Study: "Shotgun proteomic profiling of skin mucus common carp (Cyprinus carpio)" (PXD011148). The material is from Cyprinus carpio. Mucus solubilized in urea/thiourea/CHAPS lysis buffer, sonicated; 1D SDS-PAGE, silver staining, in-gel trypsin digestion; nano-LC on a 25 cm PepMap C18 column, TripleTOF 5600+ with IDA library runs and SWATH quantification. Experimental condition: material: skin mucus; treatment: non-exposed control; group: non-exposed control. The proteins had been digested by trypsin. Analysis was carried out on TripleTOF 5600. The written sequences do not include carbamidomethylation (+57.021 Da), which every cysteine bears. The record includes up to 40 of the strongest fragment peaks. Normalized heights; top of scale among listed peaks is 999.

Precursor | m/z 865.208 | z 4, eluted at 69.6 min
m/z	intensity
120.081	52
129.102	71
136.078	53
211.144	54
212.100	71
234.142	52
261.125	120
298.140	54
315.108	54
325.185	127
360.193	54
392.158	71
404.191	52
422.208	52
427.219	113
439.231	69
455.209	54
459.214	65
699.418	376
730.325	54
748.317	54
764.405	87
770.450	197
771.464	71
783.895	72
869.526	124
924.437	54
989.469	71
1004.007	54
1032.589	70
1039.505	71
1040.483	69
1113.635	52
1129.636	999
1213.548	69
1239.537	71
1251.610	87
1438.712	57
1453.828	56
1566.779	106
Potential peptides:
#1 SHGELSTRQSEILQPVQNPNLPYVAPISGGLR	0.90
Mods: none
Formula: C151H245N45O48
Theoretical neutral mass: 3456.8114 Da
Measured neutral mass: 3456.803 Da
Order not fixed by the main ion series: S1-L13, P15-N18, P19-L21, P26-R32
Ion assignments: 1129.636 -> y11; 699.418 -> y7; 770.450 -> y8; 325.185 -> internal QPV; 869.526 -> y9; 261.125 -> internal PY; 1566.779 -> b14; 783.895 -> b14^2+; 1032.589 -> y10; 439.231 -> internal PVQN; 1438.712 -> b13; 1453.828 -> y14; 211.144 -> internal LP; 360.193 -> internal PYV; 136.078 -> immonium Y